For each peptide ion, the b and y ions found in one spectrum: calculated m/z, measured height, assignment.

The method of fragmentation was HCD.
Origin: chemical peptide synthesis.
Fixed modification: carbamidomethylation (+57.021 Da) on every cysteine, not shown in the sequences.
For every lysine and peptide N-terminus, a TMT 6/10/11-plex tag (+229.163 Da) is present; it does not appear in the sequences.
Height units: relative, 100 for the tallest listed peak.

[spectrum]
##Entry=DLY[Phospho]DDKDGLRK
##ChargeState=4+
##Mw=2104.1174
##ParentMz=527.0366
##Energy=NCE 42
351.7448	100 y4++;
376.2757	23 y1;
702.3284	23 b7++;
392.2606	17 y6+++;
458.2812	15 b2;
345.1971	13 b1;
430.6029	10 y7+++;
931.3647	9 b5;
816.3378	8 b4;
587.6498	5 y10+++;
701.3109	5 b3;
730.8392	5 b8++;
409.2583	4 y5++;
644.8149	3 b6++;
266.6920	2 y2++;
323.2341	2 y3++;
577.2903	2 b10+++;
702.4824	2 y4;
587.8873	1 y6++

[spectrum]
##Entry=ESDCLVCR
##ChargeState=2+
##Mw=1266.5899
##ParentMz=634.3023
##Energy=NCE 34
707.3327	100 y5;
561.2718	84 b3;
834.3865	64 b5;
933.4549	54 b6;
175.1190	48 y1;
721.3024	45 b4;
909.3917	37 y7;
359.2128	26 b1;
1093.4856	19 b7;
335.1496	9 y2;
434.2180	7 y3;
822.3597	7 y6;
446.2448	6 b2;
547.3021	5 y4

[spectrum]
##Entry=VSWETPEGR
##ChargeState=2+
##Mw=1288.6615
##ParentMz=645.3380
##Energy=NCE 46
232.1404	100 y2;
416.2707	63 b2;
329.2386	57 b1;
175.1190	55 y1;
731.3926	47 b4;
458.2358	35 y4;
602.3500	35 b3;
559.2834	26 y5;
961.4374	10 y8;
832.4402	8 b5;
688.3260	5 y6;
874.4053	5 y7;
361.1830	4 y3

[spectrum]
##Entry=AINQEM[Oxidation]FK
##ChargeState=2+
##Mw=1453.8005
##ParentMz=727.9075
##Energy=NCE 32
414.2914	100 b2;
301.2073	97 b1;
785.4355	80 b5;
376.2757	62 y1;
1041.5237	59 y6;
528.3343	39 b3;
656.3929	39 b4;
523.3442	36 y2;
799.4221	25 y4;
1154.6077	25 y7;
670.3796	23 y3;
927.4807	17 y5;
1079.5393	13 b7